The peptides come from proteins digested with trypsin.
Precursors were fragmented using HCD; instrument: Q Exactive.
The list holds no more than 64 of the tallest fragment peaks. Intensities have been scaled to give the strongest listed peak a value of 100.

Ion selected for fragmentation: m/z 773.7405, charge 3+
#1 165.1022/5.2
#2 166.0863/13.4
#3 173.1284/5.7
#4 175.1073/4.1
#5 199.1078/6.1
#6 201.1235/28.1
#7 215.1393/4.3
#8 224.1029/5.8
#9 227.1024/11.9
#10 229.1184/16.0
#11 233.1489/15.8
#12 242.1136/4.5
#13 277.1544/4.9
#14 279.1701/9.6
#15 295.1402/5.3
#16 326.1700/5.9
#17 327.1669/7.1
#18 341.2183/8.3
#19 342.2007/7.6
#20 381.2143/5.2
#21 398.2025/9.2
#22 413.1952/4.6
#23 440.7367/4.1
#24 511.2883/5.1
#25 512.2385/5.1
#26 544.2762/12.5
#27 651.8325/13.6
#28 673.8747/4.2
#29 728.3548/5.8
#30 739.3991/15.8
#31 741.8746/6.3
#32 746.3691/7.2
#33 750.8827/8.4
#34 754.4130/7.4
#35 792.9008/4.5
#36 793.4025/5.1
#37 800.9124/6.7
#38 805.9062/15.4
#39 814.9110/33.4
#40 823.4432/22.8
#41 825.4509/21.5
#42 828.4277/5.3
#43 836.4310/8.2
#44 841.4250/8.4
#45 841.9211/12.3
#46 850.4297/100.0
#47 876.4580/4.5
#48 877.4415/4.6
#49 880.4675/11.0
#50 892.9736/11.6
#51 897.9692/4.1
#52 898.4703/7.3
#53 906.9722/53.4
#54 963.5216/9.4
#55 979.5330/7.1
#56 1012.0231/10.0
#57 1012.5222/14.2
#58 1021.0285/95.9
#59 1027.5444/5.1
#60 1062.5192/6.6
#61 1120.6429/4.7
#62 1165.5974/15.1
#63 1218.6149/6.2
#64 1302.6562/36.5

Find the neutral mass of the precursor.
It is 2318.200 Da, since (m/z − 1.00728) × 3 gives that value.

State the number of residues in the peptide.
The peptide has 22 residues.

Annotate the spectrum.
y1 +F 166.0863
y2 +I 279.1701
b8 823.4432
b9 +G 880.4675
b9++ 440.7367
b10 +V 979.5330
b12 +GE 1165.5974
b13 +H 1302.6562
b13++ 651.8325
b15++ +PT 750.8827
b16++ +Q 814.9110
b17++ +A 850.4297
b18++ +L 906.9722
b19++ +L 963.5216
b20++ +D 1021.0285
b15-H2O++ 741.8746
b16-H2O++ 805.9062
b17-H2O++ 841.4250
b17-NH3++ 841.9211
b18-H2O++ 897.9692
b20-H2O++ 1012.0231
b20-NH3++ 1012.5222
int(PT) 199.1078
int(LD-CO) 201.1235
int(LD) 229.1184
int(PTQ) 327.1669
int(LLD) 342.2007
int(PTQA) 398.2025
int(PTQAL) 511.2883
b18-H2O++ M+1 898.4703

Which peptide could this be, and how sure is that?
RPVINAGDGVGEHPTQALLDIF
Confidence in the match: 0.99
Close rivals: none

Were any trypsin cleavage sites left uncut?
Zero.

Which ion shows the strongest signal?
At m/z 850.4297 the ion is b17++, which denotes the first 17 residues (RPVINAGDGVGEHPTQA), charge 2+.

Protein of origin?
Multifunctional protein CAD (CAD, P27708), residues 2040 to 2061.

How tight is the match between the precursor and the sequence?
Using the theoretical m/z of 773.7412, one obtains an error of -1.0 ppm.